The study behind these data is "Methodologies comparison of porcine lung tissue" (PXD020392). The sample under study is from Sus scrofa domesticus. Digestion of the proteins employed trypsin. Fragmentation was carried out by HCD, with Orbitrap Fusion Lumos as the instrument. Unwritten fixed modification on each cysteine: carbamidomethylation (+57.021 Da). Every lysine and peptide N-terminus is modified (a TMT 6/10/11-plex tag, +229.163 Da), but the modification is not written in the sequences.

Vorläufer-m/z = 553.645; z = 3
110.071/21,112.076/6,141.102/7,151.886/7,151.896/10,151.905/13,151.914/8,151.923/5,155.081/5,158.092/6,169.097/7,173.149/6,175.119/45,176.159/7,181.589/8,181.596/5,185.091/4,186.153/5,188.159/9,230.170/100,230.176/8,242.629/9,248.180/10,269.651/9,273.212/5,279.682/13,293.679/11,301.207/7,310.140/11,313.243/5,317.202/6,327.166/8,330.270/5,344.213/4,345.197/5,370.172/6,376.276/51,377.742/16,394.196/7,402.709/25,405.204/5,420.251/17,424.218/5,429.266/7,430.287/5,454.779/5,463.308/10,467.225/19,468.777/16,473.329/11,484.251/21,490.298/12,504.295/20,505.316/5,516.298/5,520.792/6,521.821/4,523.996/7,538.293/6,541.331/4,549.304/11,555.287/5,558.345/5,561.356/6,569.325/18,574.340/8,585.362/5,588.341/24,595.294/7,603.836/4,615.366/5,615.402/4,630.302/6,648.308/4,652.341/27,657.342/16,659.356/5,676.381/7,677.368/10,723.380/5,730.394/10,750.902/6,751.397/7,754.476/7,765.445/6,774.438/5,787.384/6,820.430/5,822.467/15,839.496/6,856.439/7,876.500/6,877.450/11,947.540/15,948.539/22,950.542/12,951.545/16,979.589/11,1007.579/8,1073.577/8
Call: AREPVGPAPAPPDR 0.99
Formula: C70[13C]4H120N21[15N]O21 | Share of listed intensity explained: 42% | Bond coverage: 9 of 13 | Neutral mass: 1657.913 Da | Order not fixed by the main ion series: R2-E3, P4-V5, P11-D13
Marked peaks: 158.092 = y1-NH3, 175.119 = y1, 230.170 = tag ion, 242.629 = y4++, 273.212 = a1, 293.679 = b3++, 301.207 = b1, 310.140 = int. PPD, 370.172 = y3-NH3, 420.251 = b6++, 467.225 = y4-NH3, 468.777 = b7++, 484.251 = y4, 504.295 = b8++, 555.287 = y5, 569.325 = b3-NH3, 588.341 = b10++, 652.341 = y6, 676.381 = b12-H2O++, 723.380 = y7, 765.445 = b5-NH3, 820.430 = y8, 822.467 = b6-NH3, 839.496 = b6, 877.450 = y9, 979.589 = a8, 1007.579 = b8, 1073.577 = y11